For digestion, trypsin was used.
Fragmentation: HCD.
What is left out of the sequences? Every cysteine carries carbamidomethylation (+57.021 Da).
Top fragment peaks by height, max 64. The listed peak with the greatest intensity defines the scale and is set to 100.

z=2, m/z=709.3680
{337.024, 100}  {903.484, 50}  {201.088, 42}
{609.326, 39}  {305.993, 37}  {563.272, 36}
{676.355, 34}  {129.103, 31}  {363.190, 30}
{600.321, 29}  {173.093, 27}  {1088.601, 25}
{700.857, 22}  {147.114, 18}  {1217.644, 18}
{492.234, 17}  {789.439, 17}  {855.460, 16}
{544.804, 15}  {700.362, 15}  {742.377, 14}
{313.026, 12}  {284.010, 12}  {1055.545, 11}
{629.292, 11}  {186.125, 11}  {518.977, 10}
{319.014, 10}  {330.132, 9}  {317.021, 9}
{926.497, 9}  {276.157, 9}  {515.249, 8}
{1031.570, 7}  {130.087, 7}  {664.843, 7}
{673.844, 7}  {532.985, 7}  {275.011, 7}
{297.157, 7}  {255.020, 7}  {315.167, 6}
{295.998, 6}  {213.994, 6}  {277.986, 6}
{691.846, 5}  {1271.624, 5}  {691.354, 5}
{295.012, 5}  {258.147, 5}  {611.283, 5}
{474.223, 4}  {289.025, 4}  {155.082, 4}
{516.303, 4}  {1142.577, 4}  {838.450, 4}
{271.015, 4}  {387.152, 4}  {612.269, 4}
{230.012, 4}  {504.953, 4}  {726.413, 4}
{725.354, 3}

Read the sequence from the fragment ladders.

Neutral mass 1416.721 Da (precursor m/z 709.3680, 2+).

Start at 19.018 (water plus a proton) and follow the y series from the C-terminus:
y1 147.114: +128.096 = K
y2 276.157: +129.043 = possibly E
y3 363.190: +87.033 = S
y4 492.234: +129.044 = E
y5 563.272: +71.038 = A
y6 676.355: +113.083 = L/I
y7 789.439: +113.084 = L/I
y8 903.484: +114.045 = N
y9 1031.570: +128.086 = K
y10 1088.601: +57.031 = G
y11 1217.644: +129.043 = E
End of the y ladder to MH+: 200.08 = possibly A + E

b ladder from the N-terminus, baseline proton = 1.007:
b2 201.088: +200.081 = possibly A + E
b3 330.132: +129.044 = E
b4 387.152: +57.020 = G
b5 515.249: +128.097 = K
b6 629.292: +114.043 = N
b7 742.377: +113.085 = L/I
b8 855.460: +113.083 = L/I
b9 926.497: +71.037 = A
b10 1055.545: +129.048 = E
b11 1142.577: +87.032 = S
b12 1271.624: +129.047 = possibly E
From the end of the b ladder to the whole peptide (MH+, less water): 128.09 = K

That gives [gap 200.081]EGKNLLAES[gap 129.047]K; these steps do not settle the rest. Leu and Ile weigh the same, so both are written L.

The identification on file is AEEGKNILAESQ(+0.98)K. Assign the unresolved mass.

The gap of 200.081 is AE, calculated 200.080.
The gap of 129.047 is Q(+0.98), calculated 129.043.
Whole peptide: calculated 1416.710 Da, measured 1416.721.

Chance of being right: 99%
Annotated peaks: y1-H2O = 129.103, y1-NH3 = 130.087, y1 = 147.114, a2 = 173.093, internal GK = 186.125, b2 = 201.088, y2-H2O = 258.147, y2 = 276.157, internal EGK-H2O = 297.157, internal EGK = 315.167, b3 = 330.132, y3 = 363.190, b4 = 387.152, y4-H2O = 474.223, y4 = 492.234, b5 = 515.249, y10++ = 544.804, y5 = 563.272, y11-H2O++ = 600.321, y11++ = 609.326, b6-H2O = 611.283, b6-NH3 = 612.269, b6 = 629.292, y12-H2O++ = 664.843, y12++ = 673.844, y6 = 676.355, prec-H2O++ = 700.362, prec-NH3++ = 700.857, b7-NH3 = 725.354, b7 = 742.377, y7 = 789.439, b8 = 855.460, y8 = 903.484, b9 = 926.497, y9 = 1031.570, b10 = 1055.545, y10 = 1088.601, b11 = 1142.577, y11 = 1217.644, b12 = 1271.624